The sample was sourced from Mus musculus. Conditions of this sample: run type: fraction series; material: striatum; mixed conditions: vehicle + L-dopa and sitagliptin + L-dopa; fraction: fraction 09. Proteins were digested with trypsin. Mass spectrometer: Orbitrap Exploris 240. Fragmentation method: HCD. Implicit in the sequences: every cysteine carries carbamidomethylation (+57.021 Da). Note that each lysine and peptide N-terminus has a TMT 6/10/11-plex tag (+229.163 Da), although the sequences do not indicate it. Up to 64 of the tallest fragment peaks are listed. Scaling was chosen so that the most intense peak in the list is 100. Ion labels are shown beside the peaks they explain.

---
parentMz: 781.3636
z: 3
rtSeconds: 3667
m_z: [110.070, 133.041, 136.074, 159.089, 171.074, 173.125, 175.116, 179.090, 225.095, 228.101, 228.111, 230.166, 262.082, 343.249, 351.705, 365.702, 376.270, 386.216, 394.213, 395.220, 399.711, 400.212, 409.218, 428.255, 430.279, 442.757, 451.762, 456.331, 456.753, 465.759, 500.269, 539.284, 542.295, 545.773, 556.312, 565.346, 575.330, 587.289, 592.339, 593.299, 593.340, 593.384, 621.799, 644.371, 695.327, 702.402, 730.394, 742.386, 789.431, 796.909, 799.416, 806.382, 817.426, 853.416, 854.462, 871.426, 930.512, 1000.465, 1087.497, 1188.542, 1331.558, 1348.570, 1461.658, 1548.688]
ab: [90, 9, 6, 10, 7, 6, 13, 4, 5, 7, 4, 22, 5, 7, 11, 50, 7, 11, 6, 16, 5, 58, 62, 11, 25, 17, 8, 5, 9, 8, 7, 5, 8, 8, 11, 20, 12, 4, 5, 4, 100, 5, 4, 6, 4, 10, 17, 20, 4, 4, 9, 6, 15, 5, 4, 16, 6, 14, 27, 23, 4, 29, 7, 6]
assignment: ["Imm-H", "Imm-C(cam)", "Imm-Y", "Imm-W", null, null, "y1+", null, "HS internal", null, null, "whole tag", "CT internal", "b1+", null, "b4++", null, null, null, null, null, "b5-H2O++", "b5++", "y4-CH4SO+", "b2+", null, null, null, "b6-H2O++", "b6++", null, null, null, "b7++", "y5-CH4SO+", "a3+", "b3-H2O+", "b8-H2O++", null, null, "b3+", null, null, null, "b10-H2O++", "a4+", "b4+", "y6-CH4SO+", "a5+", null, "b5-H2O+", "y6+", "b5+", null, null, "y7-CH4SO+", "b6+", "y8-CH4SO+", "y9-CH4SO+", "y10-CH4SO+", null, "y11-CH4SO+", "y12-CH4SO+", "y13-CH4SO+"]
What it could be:
- LSYHSICTSEEWQGLM[Oxidation]R, 0.98
Modified residues: oxidation on M16
Theoretical neutral mass: 2341.1034 Da
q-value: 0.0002
Precursor neutral mass: 2341.069 Da
Stretches of unproven order: T8-E11, W12-M16